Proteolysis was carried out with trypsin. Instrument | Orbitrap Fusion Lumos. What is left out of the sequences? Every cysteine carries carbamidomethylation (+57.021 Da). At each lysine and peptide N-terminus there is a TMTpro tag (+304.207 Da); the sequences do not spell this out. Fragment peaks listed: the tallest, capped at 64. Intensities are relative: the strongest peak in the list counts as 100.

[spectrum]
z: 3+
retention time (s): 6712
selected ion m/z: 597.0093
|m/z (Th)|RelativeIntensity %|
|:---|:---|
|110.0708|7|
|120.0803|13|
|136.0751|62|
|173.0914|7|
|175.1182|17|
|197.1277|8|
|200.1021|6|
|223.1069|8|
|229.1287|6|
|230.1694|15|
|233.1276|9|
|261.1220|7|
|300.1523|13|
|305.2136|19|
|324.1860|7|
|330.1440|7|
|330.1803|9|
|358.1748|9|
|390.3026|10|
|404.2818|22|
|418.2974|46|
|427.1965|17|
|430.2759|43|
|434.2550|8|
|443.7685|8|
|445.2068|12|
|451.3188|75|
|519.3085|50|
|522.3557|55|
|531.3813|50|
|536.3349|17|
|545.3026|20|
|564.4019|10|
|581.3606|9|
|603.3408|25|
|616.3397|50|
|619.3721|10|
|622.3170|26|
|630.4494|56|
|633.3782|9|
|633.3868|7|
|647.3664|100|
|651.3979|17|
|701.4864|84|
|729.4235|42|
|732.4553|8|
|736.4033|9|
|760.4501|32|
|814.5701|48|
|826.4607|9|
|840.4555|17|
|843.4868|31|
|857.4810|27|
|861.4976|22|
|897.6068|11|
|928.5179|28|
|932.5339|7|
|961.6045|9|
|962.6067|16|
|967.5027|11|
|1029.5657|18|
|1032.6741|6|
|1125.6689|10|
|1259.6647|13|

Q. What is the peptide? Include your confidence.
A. VDQLTAQLADLAAR
Match confidence: secure
Also possible: nothing close

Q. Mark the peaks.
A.
mz,ion
175.1182,y(1)+ +R
430.2759,y(4)+ +LAA
545.3026,y(5)+ +D
616.3397,y(6)+ +A
729.4235,y(7)+ +L
857.4810,y(8)+ +Q
928.5179,y(9)+ +A
1029.5657,y(10)+ +T
404.2818,b(1)+ +V
519.3085,b(2)+ +D
647.3664,b(3)+ +Q
760.4501,b(4)+ +L
861.4976,b(5)+ +T
932.5339,b(6)+ +A
229.1287,y(2)-NH3+
840.4555,y(8)-NH3+
843.4868,b(5)-H2O+
619.3721,a(3)+
732.4553,a(4)+
300.1523,internal LAD
305.2136,whole tag
Likely also present: LIVALM(ox)YPPYSYEAK (4+, m/z 596.34): y(1)+ 451.3188, y(2)+ 522.3557, b(2)+ 531.3813, b(3)+ 630.4494, y(3)+ 651.3979, b(4)+ 701.4864, b(5)+ 814.5701, b(6)+ 961.6045